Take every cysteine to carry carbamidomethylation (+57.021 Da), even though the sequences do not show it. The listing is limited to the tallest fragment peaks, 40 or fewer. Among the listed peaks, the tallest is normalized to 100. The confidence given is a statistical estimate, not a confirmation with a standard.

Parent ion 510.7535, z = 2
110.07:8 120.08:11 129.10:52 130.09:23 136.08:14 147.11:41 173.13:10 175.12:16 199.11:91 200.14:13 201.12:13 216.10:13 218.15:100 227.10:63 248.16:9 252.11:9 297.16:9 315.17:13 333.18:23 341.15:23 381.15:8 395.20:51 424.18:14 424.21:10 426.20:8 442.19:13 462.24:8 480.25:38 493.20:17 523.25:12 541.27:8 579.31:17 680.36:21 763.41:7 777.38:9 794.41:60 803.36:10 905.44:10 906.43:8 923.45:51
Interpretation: PQ(deam)NTVFDAK
Est. probability: 99%
Modified residues: deamidation on Q2; Chemical formula: C45H69N11O16; Explained intensity: 80%; Bonds covered: 8 of 8; Stretches of unproven order: none
Peaks accounted for: imm F (120.08), y1-H2O (129.10), y1-NH3 (130.09), y1 (147.11), a2 (199.11), y2-H2O (200.14), y2-NH3 (201.12), internal-NT (216.10), y2 (218.15), b2 (227.10), y3-H2O (315.17), y3 (333.18), b3 (341.15), b4-H2O (424.18), b4 (442.19), y4-H2O (462.24), y4 (480.25), b5-H2O (523.25), b5 (541.27), y5 (579.31), y6 (680.36), y7-NH3 (777.38), y7 (794.41), b7 (803.36), y8-H2O (905.44), y8 (923.45)

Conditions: The sample was taken from Homo sapiens. Experimental condition: material: saliva; clinical group: healthy; fraction: 3. Peptide fragmentation: HCD.